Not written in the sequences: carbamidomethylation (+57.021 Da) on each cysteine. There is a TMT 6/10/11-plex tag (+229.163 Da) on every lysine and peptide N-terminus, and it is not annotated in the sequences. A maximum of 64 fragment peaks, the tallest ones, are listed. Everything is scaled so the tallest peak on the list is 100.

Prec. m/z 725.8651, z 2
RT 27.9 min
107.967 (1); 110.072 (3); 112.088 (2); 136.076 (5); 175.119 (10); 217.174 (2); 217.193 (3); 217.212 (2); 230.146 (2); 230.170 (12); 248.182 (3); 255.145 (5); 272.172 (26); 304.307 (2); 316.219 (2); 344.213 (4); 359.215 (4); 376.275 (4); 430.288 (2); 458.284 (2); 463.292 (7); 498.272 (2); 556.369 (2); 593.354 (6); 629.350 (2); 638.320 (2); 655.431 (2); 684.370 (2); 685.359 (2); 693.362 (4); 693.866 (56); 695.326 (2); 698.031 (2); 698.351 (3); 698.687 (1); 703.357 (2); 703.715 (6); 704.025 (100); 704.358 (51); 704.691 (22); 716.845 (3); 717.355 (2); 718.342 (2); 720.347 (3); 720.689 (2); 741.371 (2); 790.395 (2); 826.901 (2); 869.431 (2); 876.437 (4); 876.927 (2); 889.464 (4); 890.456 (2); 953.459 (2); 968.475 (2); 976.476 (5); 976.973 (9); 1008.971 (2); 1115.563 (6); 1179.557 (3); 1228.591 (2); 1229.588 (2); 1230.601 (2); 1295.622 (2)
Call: NFM[+15.9949]ESVPEPR, 99%
Modifications: oxidation on M3
Elemental formula: C60[13C]4H100N15[15N]O20S
Calculated mass: 1449.7125 Da
Explained intensity: 34%
Source protein: Protein 4.1 (Epb41, A6ISR5)
Protein positions: 702-711
Neutral mass: 1449.716 Da
Order taken from the database: F2-M3, S5-V6, P7-E8
Assigned peaks: [(112.088, "imm. R-NH3"), (175.119, "y1+"), (230.170, "tag ion"), (255.145, "y2-NH3+"), (272.172, "y2+"), (316.219, "a1+"), (344.213, "b1+"), (463.292, "a2+"), (498.272, "y4+"), (638.320, "b3+"), (684.370, "y6+"), (693.866, "precursor-CH4SO++"), (703.357, "b4-CH4SO+"), (717.355, "precursor-NH3++"), (790.395, "b5-CH4SO+"), (889.464, "b6-CH4SO+"), (953.459, "b6+"), (1115.563, "b8-CH4SO+"), (1179.557, "b8+")]

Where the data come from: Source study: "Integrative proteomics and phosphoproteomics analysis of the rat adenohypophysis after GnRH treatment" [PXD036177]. The sample derives from Rattus norvegicus. Experimental condition: material: adenohypophysis; multiplexed conditions: negative control and GnRH (gonadorelin) treated. The proteins had been digested by trypsin. Fragmentation: HCD; instrument: Q Exactive HF.